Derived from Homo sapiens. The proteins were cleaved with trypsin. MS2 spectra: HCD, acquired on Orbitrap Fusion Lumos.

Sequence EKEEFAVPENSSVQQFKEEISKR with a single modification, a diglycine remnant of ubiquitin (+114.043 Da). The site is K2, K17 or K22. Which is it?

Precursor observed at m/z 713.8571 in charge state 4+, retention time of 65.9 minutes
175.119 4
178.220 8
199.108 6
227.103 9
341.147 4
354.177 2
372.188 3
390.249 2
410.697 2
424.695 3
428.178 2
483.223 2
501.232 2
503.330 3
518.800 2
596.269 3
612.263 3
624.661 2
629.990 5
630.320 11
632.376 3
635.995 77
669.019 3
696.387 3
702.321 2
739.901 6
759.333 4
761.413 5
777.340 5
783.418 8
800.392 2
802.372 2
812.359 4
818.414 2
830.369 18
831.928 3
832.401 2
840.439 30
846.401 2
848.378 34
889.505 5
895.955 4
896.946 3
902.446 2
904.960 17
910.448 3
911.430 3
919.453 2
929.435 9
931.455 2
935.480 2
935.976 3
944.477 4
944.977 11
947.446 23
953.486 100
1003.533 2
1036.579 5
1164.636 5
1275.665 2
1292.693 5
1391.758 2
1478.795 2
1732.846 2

K2 is the site: EK[GG]EEFAVPENSSVQQFKEEISKR. y(16)+++ at 635.995, b(6)+ at 848.378 and b(7)+ at 947.446 can be matched with the modification on K2, but not with it on K17. Modification at K2 explains y(16)+++ at 635.995, b(6)+ at 848.378 and b(7)+ at 947.446; modification at K22 does not.

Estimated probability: 99%
Annotation:
ion	m/z
y(1)+	175.12
internal PE-CO	199.11
internal PE	227.10
internal PEN	341.15
b(2)-H2O+	354.18
b(2)+	372.19
y(3)+	390.25
b(6)++	424.70
internal PENS	428.18
b(3)-H2O+	483.22
b(3)+	501.23
y(4)+	503.33
b(4)-H2O+	612.26
y(5)+	632.38
y(16)+++	636.00
y(17)+++	669.02
y(11)++	696.39
y(12)++	739.90
b(5)-H2O+	759.33
y(6)+	761.41
b(5)+	777.34
y(13)++	783.42
b(6)-H2O+	830.37
y(14)-NH3++	831.93
y(14)++	840.44
b(6)+	848.38
y(7)+	889.51
y(15)-H2O++	895.96
y(15)++	904.96
a(7)+	919.45
b(7)-H2O+	929.44
y(16)-H2O++	944.48
y(16)-NH3++	944.98
b(7)+	947.45
y(16)++	953.49
y(8)+	1036.58
y(9)+	1164.64
y(10)-NH3+	1275.67
y(10)+	1292.69
y(11)+	1391.76
y(12)+	1478.80